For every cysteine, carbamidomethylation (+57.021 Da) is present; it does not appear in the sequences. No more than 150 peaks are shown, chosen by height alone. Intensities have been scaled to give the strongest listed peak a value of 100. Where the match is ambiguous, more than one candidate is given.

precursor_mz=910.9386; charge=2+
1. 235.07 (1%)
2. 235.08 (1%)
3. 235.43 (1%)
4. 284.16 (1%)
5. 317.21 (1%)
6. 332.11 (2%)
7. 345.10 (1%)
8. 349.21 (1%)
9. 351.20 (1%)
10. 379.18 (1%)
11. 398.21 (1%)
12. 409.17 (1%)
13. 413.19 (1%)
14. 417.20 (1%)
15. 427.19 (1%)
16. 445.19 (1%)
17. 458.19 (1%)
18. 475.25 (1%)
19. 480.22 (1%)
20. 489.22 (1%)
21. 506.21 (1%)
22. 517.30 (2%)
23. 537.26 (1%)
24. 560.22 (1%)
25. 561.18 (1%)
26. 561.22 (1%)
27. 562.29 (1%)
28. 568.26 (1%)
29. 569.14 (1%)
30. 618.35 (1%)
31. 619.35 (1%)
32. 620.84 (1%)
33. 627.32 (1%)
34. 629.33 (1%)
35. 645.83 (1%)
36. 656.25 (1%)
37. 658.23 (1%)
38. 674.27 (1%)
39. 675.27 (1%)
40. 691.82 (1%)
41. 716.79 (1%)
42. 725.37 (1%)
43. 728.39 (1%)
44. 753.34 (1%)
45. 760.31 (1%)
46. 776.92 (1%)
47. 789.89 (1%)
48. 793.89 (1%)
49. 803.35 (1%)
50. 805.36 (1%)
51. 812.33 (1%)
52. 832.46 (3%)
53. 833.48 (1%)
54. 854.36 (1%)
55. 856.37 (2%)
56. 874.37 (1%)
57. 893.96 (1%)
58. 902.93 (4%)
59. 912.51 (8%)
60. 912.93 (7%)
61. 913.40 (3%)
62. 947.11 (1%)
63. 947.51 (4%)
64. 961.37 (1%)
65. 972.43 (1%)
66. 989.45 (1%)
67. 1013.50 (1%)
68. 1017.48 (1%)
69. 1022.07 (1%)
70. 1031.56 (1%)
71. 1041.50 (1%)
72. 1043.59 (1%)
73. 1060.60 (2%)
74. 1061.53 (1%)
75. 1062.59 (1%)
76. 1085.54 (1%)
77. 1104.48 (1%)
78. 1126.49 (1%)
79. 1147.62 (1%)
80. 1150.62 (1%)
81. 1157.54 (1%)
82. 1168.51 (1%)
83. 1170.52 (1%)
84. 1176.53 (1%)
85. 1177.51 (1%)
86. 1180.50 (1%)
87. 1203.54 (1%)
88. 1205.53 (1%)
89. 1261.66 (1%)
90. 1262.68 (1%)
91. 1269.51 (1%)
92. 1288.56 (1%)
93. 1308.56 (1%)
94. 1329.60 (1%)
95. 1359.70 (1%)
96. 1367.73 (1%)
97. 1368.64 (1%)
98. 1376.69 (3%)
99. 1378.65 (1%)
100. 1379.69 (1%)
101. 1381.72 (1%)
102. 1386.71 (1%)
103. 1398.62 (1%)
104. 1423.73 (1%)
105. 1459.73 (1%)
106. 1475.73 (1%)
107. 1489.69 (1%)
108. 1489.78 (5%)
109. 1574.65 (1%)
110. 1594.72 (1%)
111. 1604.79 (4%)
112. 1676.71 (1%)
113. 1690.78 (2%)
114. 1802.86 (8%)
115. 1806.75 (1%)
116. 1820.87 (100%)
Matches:
1. SEDLDNSIDK[+86.0368]TEAGIK (probable, 90%)
Mods: hydroxyisobutyrylation on K10; Elemental formula: C75H125N19O33; Calculated monoisotopic mass: 1819.8687 Da; Error: -3.3 ppm; Explained intensity: 64%; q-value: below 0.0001; From protein: Structural maintenance of chromosomes protein 3 (Smc3, Q9CW03); Residues: 880-895; Organism: Mus musculus; Order not fixed by the main ion series: S1-E2, E12-K16
Peak annotations:
ion	m/z
y5	517.30
y6	618.35
y7	832.46
y8	947.51
y9	1060.60
y10	1147.62
y11	1261.66
y12	1376.69
y13	1489.78
y14	1604.79
b3	332.11
b4	445.19
b5	560.22
b6	674.27
b8	874.37
b10	1203.54
y14-H2O++	793.89
b6-H2O	656.25
b8-H2O	856.37
a4	417.20
parent	1820.87

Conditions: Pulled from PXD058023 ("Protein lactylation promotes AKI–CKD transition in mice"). Organism of origin: Mus musculus. Protein cleavage by trypsin. MS instrument: timsTOF Pro. Fragment peaks have been charge-reduced to 1+ wherever their charge could be determined.